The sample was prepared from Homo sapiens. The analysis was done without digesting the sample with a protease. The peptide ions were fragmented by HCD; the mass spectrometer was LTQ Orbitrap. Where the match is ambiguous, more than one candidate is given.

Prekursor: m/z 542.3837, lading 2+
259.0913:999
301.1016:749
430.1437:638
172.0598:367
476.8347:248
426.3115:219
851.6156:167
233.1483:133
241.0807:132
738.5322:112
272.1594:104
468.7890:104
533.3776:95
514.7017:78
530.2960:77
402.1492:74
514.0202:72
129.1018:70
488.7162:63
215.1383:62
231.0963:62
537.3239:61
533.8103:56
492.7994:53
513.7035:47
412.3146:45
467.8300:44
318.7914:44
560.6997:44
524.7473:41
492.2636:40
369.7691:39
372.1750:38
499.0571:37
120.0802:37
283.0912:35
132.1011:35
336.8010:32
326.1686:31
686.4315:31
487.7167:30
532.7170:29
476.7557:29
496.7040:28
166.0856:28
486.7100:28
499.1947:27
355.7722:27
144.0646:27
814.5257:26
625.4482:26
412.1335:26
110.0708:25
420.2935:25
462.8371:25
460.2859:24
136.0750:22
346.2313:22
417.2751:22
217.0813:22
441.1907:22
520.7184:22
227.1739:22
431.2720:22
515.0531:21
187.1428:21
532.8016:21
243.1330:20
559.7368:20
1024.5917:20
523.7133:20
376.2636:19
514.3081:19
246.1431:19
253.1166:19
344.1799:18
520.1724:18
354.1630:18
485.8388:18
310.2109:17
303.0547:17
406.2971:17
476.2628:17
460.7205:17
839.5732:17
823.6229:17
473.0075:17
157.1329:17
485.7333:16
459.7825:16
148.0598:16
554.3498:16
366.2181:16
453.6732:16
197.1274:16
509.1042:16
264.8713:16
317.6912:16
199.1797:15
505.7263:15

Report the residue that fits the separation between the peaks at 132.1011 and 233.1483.
The interval measures 101.0472 and matches threonine (T), residue mass 101.0477.

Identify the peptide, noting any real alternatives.
1. KRKVLILTL - 95%

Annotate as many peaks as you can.
ion	m/z
y1+	132.1011
y2-H2O+	215.1383
y2+	233.1483
y3+	346.2313
b6++	369.7691
b7++	426.3115
b8-H2O++	467.8300
b8++	476.8347
p-H2O++	533.3776
b5+	625.4482
b6+	738.5322
a7+	823.6229
b7+	851.6156

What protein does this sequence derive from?
Alpha-1,6-mannosyl-glycoprotein 2-beta-N-acetylglucosaminyltransferase (MGAT2, Q10469), residues 7 to 15.

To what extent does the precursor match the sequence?
The theoretical m/z is 542.3843, which gives an error of -1.0 ppm.

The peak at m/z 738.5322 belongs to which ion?
m/z: 738.5322 | Ion: b6+ | Description: the first 6 residues (KRKVLI), charge 1+

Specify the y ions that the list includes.
y1, y2 and y3.